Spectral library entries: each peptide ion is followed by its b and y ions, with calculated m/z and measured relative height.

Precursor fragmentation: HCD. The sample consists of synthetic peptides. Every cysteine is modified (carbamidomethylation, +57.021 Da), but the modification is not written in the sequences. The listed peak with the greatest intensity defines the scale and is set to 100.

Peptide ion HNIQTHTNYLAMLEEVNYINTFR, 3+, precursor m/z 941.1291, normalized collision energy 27
175.119 = 4 y1
252.109 = 5 b2
322.187 = 3 y2
365.193 = 2 b3
366.183 = 1 b6++
416.707 = 1 b7++
423.235 = 4 y3
473.728 = 8 b8++
493.252 = 2 b4
537.278 = 16 y4
555.260 = 32 b9++
578.293 = 1 y9++
594.299 = 1 b5
611.802 = 33 b10++
642.815 = 1 y10++
647.320 = 100 b11++
650.362 = 14 y5
699.357 = 4 y11++
712.841 = 43 b12++
731.358 = 3 b6
769.383 = 19 b13++
813.425 = 11 y6
832.406 = 2 b7
833.904 = 24 b14++
898.425 = 27 b15++
927.468 = 35 y7
946.449 = 2 b8
947.959 = 8 b16++
1004.981 = 6 b17++
1026.537 = 19 y8
1086.513 = 7 b18++
1109.512 = 4 b9
1114.544 = 1 y18++
1143.055 = 2 b19++
1155.579 = 21 y9
1222.596 = 4 b10
1229.097 = 1 y20++
1284.622 = 28 y10
1285.639 = 16 y21++
1293.633 = 7 b11
1342.661 = 1 y22++
1397.706 = 12 y11
1424.674 = 4 b12
1528.746 = 8 y12
1537.758 = 1 b13
1599.784 = 6 y13
1666.801 = 1 b14
1712.868 = 1 y14
1875.931 = 1 y15

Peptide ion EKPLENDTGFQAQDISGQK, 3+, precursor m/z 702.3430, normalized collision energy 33
147.113 = 29 y1
258.145 = 19 b2
275.171 = 8 y2
332.193 = 32 y3
419.225 = 68 y4
468.282 = 8 b4
532.309 = 39 y5
597.324 = 8 b5
630.299 = 9 b11++
647.336 = 58 y6
775.394 = 53 y7
846.432 = 100 y8
915.929 = 10 b17++
974.490 = 29 y9
984.463 = 33 b9
1131.532 = 18 b10
1178.580 = 14 y11

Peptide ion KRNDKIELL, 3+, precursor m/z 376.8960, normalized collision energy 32
132.102 = 100 y1
245.186 = 6 y2
257.640 = 4 b4++
285.203 = 5 b2
321.688 = 26 b5++
378.230 = 39 b6++
399.246 = 6 b3
442.751 = 50 b7++
499.293 = 12 b8++
514.273 = 76 b4
642.368 = 41 b5
755.452 = 17 b6
884.495 = 20 b7

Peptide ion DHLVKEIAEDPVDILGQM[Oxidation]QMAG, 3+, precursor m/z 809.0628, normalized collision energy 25
147.076 = 14 y2
253.093 = 8 b2
278.117 = 18 y3
366.177 = 9 b3
406.175 = 7 y4
465.246 = 14 b4
518.277 = 9 b9++
553.211 = 12 y5
575.791 = 31 b10++
624.317 = 13 b11++
673.851 = 35 b12++
722.383 = 10 b6
731.365 = 100 b13++
787.907 = 83 b14++
835.467 = 11 b7
844.449 = 52 b15++
851.375 = 18 y8
872.959 = 14 b16++
936.989 = 22 b17++
1010.506 = 25 b18++
1074.536 = 40 b19++
1140.056 = 14 b20++
1150.574 = 21 b10
1275.607 = 9 y12